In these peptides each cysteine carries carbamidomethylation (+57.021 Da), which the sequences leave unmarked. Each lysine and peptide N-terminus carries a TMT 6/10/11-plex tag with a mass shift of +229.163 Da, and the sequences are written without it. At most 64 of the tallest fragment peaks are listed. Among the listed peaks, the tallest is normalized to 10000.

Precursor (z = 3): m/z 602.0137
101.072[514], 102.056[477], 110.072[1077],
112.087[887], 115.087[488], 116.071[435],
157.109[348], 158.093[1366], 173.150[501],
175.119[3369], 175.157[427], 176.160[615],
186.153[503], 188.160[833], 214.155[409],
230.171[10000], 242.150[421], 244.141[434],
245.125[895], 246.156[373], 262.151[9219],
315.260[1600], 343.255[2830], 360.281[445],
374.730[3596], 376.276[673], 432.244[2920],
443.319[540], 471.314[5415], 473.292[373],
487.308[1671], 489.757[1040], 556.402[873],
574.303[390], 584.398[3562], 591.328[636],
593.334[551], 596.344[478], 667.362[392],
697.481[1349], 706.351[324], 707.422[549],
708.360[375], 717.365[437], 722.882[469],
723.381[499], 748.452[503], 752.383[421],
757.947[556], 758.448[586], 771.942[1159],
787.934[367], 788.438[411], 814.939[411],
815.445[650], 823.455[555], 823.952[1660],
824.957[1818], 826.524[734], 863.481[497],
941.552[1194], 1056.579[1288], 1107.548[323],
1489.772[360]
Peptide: LQLLEDDKESR (99%)
Mods: only the fixed ones; Chemical formula: C72[13C]8H136N18[15N]2O26; Share of listed intensity explained: 79%; Bonds covered: 10 of 10; Protein's organism: Mus musculus; Observed mass: 1803.019 Da; Residues whose order the peaks leave open: none
Peak assignments:
175.119	y1
262.151	y2
748.452	y4
374.730	y4 2+
863.481	y5
432.244	y5 2+
489.757	y6 2+
1107.548	y7
667.362	y9 2+
343.255	b1
471.314	b2
584.398	b3
697.481	b4
826.524	b5
941.552	b6
1056.579	b7
707.422	b8 2+
771.942	b9 2+
157.109	y1-H2O
158.093	y1-NH3
244.141	y2-H2O
245.125	y2-NH3
722.882	y10-NH3 2+
315.260	a1
443.319	a2
556.402	a3
214.155	internal QL-CO
242.150	internal QL
473.292	internal DK
487.308	internal KE
717.365	internal EDDK
101.072	immonium Q
102.056	immonium E
112.087	immonium R-NH3
230.171	cleaved tag
723.381	y10-NH3 2+ isotope

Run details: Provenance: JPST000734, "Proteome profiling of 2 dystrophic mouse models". The sample material stems from Mus musculus. Conditions of this sample: strain: C57BL/6 background; material: tibialis anterior muscle; health: mixed: healthy and Duchenne muscular dystrophy models; multiplexed genotypes: wild type, mdx, mdx52 (3 mice each); fraction: IEF fraction 41. Protease used: trypsin. Mass spectrometer Q Exactive, fragmentation HCD.